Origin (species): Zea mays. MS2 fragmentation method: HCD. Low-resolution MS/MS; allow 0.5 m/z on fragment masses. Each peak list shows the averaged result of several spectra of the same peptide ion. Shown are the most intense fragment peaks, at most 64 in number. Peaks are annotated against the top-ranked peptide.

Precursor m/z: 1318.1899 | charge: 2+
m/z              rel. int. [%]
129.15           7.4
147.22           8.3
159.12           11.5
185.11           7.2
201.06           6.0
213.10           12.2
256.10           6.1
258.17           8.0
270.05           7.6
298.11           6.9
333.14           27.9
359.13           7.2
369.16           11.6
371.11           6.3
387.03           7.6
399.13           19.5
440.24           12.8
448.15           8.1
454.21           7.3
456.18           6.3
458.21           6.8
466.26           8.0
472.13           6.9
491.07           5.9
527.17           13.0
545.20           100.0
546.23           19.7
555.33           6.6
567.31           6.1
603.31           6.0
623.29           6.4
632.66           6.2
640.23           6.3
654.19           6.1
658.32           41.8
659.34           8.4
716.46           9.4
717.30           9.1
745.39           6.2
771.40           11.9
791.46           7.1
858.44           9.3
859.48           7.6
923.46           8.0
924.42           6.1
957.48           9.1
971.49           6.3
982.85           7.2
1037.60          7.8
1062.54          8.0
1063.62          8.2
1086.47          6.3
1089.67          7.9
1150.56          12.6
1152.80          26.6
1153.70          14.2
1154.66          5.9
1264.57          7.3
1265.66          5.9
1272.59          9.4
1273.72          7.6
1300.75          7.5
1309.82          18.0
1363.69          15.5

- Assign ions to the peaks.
  y1 at 147.22 | y3 at 333.14 | y4 at 448.15 | y5 at 545.20 | y6 at 658.32 | y7 at 771.40 | y9 at 957.48 | y10 at 1086.47 | y12 at 1272.59 | y20^2+ at 1089.67 | b2 at 201.06 | b3 at 387.03 | b4 at 458.21 | b8 at 923.46 | b9 at 1037.60 | b10 at 1150.56 | b11 at 1264.57 | b12 at 1363.69 | y1-H2O at 129.15 | y2-H2O at 258.17 | y5-H2O at 527.17 | y6-H2O at 640.23 | b3-H2O at 369.16 | b4-H2O at 440.24 | b6-H2O at 654.19 | b7-H2O at 791.46 | a3 at 359.13 | imm. W at 159.12 | y5 isotope at 546.23 | y6 isotope at 659.34 | b11 isotope at 1265.66 | y12 isotope at 1273.72

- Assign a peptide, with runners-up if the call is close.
  VTWALTHNNLNVSVESVILPDGEK
How sure: firm, 99%